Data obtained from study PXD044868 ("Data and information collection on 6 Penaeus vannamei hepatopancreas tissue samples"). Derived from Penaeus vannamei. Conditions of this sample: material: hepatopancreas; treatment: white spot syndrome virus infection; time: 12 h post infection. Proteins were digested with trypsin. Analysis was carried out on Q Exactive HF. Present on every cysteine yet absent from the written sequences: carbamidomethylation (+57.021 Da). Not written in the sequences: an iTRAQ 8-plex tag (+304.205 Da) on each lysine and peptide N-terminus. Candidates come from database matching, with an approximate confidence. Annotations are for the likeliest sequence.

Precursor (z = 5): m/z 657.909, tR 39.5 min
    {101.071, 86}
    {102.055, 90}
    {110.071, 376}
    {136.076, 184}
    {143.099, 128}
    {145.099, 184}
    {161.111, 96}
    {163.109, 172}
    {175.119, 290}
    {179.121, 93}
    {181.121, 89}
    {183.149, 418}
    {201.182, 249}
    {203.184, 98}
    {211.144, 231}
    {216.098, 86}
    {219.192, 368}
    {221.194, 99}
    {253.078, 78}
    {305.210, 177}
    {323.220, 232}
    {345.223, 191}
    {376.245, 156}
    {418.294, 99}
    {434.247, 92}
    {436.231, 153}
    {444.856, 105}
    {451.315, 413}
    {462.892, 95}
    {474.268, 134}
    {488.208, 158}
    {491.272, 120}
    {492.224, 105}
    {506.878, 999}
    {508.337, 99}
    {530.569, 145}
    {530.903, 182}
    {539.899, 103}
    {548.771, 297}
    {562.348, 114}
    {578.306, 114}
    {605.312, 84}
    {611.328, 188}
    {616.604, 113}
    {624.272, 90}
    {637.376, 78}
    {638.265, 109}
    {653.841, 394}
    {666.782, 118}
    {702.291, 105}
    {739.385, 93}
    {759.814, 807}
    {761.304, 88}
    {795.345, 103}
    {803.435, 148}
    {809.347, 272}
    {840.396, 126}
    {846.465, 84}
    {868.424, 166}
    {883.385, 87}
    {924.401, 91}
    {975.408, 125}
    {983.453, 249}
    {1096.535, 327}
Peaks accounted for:
101.071,imm. Q
102.055,imm. E
110.071,imm. H
136.076,imm. Y
175.119,y1
183.149,int(PI-CO)
211.144,int(PI)
216.098,int(TN)
305.210,tag ion
345.223,y3
434.247,b1
436.231,y11 3+
444.856,b8 3+
474.268,y4
488.208,b5 2+
492.224,y8 2+
506.878,b10 3+
539.899,b11 3+
548.771,y9 2+
605.312,y10 2+
611.328,y5
638.265,b7 2+
653.841,y11 2+
666.782,b8 2+
702.291,b9 2+
739.385,y6
759.814,b10 2+
809.347,b11 2+
868.424,y7
924.401,b13-H2O 2+
975.408,b5
983.453,y8
1096.535,y9
Top hit: ECEHDYHGADVFTNPILDEQHEGIR
Confidence: 99%
Modifications: only the fixed ones; Chemical formula: C134[13C]7H209N40[15N]O48S; Monoisotopic mass: 3284.5100 Da; Source protein: Ferritin 2 (C7M84_023351, A0A423U462); Neutral mass: 3284.509 Da; Residues the ladder does not order: C2-D5, Y6-H7, F12-N14, G23-I24